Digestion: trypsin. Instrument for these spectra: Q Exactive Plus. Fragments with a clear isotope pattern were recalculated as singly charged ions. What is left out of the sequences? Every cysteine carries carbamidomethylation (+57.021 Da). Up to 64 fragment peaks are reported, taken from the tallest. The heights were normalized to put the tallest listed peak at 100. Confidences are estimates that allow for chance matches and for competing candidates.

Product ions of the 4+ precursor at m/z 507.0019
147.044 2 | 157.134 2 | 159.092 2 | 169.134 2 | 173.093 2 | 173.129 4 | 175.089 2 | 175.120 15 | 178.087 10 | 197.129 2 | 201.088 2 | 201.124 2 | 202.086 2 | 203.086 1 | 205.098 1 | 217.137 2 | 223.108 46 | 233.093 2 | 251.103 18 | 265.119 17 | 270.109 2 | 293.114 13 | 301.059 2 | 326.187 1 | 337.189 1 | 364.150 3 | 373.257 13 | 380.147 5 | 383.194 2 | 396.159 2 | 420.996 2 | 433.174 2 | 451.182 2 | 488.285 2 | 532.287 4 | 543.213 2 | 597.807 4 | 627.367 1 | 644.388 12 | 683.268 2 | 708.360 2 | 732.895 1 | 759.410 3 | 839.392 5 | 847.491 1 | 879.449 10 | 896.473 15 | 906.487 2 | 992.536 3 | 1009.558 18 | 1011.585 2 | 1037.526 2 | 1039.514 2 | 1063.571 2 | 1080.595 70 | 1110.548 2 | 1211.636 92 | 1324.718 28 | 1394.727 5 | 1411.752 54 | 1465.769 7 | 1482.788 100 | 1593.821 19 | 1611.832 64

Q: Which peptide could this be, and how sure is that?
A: YSYEASLMALHDRDVVR
Reliability: 99%

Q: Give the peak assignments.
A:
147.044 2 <none> | 157.134 2 <none> | 159.092 2 <none> | 169.134 2 <none> | 173.093 2 <int EA-CO> | 173.129 4 <int SL-CO> | 175.089 2 <int MA-CO> | 175.120 15 <y(1)> | 178.087 10 <none> | 197.129 2 <none> | 201.088 2 <int EA> | 201.124 2 <int SL> | 202.086 2 <none> | 203.086 1 <int MA> | 205.098 1 <none> | 217.137 2 <none> | 223.108 46 <a(2)> | 233.093 2 <b(2)-H2O> | 251.103 18 <b(2)> | 265.119 17 <int YE-CO> | 270.109 2 <none> | 293.114 13 <int YE> | 301.059 2 <none> | 326.187 1 <none> | 337.189 1 <y(8)^3+> | 364.150 3 <int YEA> | 373.257 13 <y(3)> | 380.147 5 <int SYE> | 383.194 2 <none> | 396.159 2 <b(3)-H2O> | 420.996 2 <none> | 433.174 2 <none> | 451.182 2 <int SYEA> | 488.285 2 <y(4)> | 532.287 4 <y(9)-NH3^2+> | 543.213 2 <b(4)> | 597.807 4 <y(10)-NH3^2+> | 627.367 1 <none> | 644.388 12 <y(5)> | 683.268 2 <b(6)-H2O> | 708.360 2 <none> | 732.895 1 <y(13)-H2O^2+> | 759.410 3 <y(6)> | 839.392 5 <none> | 847.491 1 <none> | 879.449 10 <y(7)-NH3> | 896.473 15 <y(7)> | 906.487 2 <none> | 992.536 3 <y(8)-NH3> | 1009.558 18 <y(8)> | 1011.585 2 <none> | 1037.526 2 <none> | 1039.514 2 <none> | 1063.571 2 <y(9)-NH3> | 1080.595 70 <y(9)> | 1110.548 2 <none> | 1211.636 92 <y(10)> | 1324.718 28 <y(11)> | 1394.727 5 <y(12)-NH3> | 1411.752 54 <y(12)> | 1465.769 7 <y(13)-NH3> | 1482.788 100 <y(13)> | 1593.821 19 <y(14)-H2O> | 1611.832 64 <y(14)>

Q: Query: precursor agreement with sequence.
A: With a calculated m/z of 507.0019, the error comes to 0.0 ppm.

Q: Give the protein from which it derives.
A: Formate acetyltransferase (pflB, A0A156SJI7), residues 505 to 521.

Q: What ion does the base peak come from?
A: It is y(13) at m/z 1482.788: the last 13 residues (ASLMALHDRDVVR), charge 1+.

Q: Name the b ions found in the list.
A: b2 and b4.